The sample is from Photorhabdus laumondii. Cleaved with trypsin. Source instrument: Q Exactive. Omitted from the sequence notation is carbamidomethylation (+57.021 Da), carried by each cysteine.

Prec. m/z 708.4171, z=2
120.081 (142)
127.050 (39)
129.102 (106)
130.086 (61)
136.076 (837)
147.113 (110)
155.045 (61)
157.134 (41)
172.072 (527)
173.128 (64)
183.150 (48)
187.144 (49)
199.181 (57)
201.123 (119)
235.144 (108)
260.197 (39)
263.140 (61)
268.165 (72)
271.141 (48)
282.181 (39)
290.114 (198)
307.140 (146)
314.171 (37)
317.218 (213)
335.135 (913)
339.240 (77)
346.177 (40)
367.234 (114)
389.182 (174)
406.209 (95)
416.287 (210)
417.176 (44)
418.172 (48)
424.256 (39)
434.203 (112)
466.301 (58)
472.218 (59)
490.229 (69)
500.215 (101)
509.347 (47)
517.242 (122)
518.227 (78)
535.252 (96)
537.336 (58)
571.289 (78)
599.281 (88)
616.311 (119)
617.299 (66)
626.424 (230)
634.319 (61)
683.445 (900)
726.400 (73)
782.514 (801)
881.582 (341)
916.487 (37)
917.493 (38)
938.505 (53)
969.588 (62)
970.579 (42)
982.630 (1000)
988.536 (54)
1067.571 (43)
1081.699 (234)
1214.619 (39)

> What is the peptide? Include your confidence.
GNYVTVVGPIVGLK
Assignment confidence: very high, 99%
Close rivals: none

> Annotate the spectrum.
| m/z | ion |
|---|---|
| 147.113 | y1 |
| 260.197 | y2 |
| 317.218 | y3 |
| 416.287 | y4 |
| 626.424 | y6 |
| 683.445 | y7 |
| 782.514 | y8 |
| 881.582 | y9 |
| 982.630 | y10 |
| 1081.699 | y11 |
| 172.072 | b2 |
| 335.135 | b3 |
| 434.203 | b4 |
| 535.252 | b5 |
| 634.319 | b6 |
| 129.102 | y1-H2O |
| 130.086 | y1-NH3 |
| 155.045 | b2-NH3 |
| 417.176 | b4-NH3 |
| 517.242 | b5-H2O |
| 518.227 | b5-NH3 |
| 616.311 | b6-H2O |
| 617.299 | b6-NH3 |
| 307.140 | a3 |
| 406.209 | a4 |
| 173.128 | internal VT-CO |
| 201.123 | internal VT |
| 235.144 | internal YV-CO |
| 263.140 | internal YV |
| 268.165 | internal GPI |
| 367.234 | internal VGPI |
| 136.076 | Y immonium |

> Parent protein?
Slp family lipoprotein (GPY51_06350, A0A6L9JP30), residues 114 to 127.

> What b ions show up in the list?
b2, b3, b4, b5 and b6.

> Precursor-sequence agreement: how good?
+0.9 ppm, based on a calculated m/z of 708.4165.

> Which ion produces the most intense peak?
The peak at m/z 982.630 is y10: the last 10 residues (TVVGPIVGLK), charge 1+.